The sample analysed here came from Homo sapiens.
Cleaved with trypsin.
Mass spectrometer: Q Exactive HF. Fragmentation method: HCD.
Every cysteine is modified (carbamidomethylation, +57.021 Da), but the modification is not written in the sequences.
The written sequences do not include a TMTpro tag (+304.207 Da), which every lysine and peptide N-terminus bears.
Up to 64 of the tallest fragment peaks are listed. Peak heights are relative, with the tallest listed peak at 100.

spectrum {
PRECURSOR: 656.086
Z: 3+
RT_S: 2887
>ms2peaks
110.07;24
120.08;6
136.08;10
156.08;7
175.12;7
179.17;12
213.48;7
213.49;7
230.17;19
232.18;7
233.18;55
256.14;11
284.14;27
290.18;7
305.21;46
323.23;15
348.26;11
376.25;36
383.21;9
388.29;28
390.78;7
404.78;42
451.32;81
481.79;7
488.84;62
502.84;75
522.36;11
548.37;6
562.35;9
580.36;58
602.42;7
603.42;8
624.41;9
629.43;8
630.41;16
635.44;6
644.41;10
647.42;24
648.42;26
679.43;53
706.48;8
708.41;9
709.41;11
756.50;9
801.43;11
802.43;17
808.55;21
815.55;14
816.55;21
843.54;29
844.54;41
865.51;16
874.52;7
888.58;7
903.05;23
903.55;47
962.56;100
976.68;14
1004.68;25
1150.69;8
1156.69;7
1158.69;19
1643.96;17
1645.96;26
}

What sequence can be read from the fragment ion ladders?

The precursor ion (m/z 656.086, charge 3+) has a neutral mass of 1965.236 Da.

y ladder from the C-terminus, baseline water + proton = 19.018:
y1 451.32: +432.30 = K(+304.21)
y2 580.36: +129.04 = E
y3 679.43: +99.07 = V
y4 865.51: +186.08 = W
y5 962.56: +97.05 = P
y7 1158.69: +196.13 = a gap that fits P + V (order open)
Whole peptide (MH+) minus the last y ion: 807.55 = a gap that fits A + K(+304.21), after taking off the terminal +304.21 (order open)

b-ion series, N-terminus onward, starting at 1.007 (a proton):
b1 376.25: +375.24 = A with the terminal +304.21
b2 808.55: +432.30 = K(+304.21)
b4 1004.68: +196.13 = a gap that fits P + V (order open)

These steps get as far as AK[gap 196.13]PWVEK, leaving the gaps open.

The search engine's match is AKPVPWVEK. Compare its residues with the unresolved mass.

PV accounts for the 196.13 gap (calc. 196.121).
The whole peptide comes to 1965.223 Da, against 1965.236 measured.

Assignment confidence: 0.99
Peak labels: y1 at 451.32; y2 at 580.36; y3 at 679.43; y4 at 865.51; y5 at 962.56; y5^2 at 481.79; y7 at 1158.69; b1 at 376.25; b2 at 808.55; b2^2 at 404.78; b4 at 1004.68; b4^2 at 502.84; b6^2 at 644.41; y2-18 at 562.35; b3-17 at 888.58; a1 at 348.26; a4 at 976.68; internal PW-28 at 256.14; internal PW at 284.14; internal VPW at 383.21; internal KPV at 629.43; intact tag at 305.21